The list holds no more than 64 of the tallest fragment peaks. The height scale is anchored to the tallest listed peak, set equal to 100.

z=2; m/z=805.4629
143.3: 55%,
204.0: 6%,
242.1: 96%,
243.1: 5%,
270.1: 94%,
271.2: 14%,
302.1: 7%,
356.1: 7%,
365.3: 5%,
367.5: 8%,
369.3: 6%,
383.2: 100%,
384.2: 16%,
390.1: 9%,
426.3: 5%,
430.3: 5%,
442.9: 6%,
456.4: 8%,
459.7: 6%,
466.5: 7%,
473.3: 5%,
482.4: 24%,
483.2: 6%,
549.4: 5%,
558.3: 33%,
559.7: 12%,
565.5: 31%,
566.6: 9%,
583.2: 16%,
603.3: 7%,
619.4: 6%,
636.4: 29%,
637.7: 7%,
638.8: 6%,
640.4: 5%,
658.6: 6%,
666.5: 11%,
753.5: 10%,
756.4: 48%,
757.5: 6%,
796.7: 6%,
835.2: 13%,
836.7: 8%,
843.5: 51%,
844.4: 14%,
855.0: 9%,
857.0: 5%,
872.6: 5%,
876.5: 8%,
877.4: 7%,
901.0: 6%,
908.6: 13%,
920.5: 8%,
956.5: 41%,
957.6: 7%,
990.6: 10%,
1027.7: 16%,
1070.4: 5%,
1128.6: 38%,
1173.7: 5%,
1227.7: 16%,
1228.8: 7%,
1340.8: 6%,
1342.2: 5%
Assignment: [Carbamidomethyl]-LVLVTAISPTPAGEGK [50%] / something else [50%]
Measured neutral mass: 1608.911 Da
Identified fragments: 383.2 -> b3 | 242.1 -> a2 | 270.1 -> b2 | 143.3 -> a1 | 843.5 -> y9 | 756.4 -> y8 | 956.5 -> y10 | 1128.6 -> y12 | 558.3 -> y6 | 636.4 -> b6-H2O | 482.4 -> b4 | 384.2 -> b3+i | 1027.7 -> y11 | 583.2 -> b5 | 1227.7 -> y13 | 844.4 -> y9+i | 390.1 -> y4 | 836.7 -> b8-H2O | 1228.8 -> y13+i | 957.6 -> y10+i | 757.5 -> y8+i | 483.2 -> b4+i | 204.0 -> y2 | 796.7 -> p-H2O²⁺ | 1340.8 -> y14 | 365.3 -> b3-H2O

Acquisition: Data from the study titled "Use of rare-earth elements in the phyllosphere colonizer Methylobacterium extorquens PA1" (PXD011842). The biological source of the sample is Methylorubrum extorquens PA1. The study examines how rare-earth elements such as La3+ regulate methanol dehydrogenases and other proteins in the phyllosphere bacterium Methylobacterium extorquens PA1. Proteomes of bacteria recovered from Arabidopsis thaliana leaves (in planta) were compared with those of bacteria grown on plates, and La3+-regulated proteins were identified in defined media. Sample conditions: strain: PA1; material: bacterial cells. Digestion of the proteins employed trypsin. Instrument: Orbitrap Fusion, HCD. Fragments were measured at unit resolution, so match them within 0.5 m/z.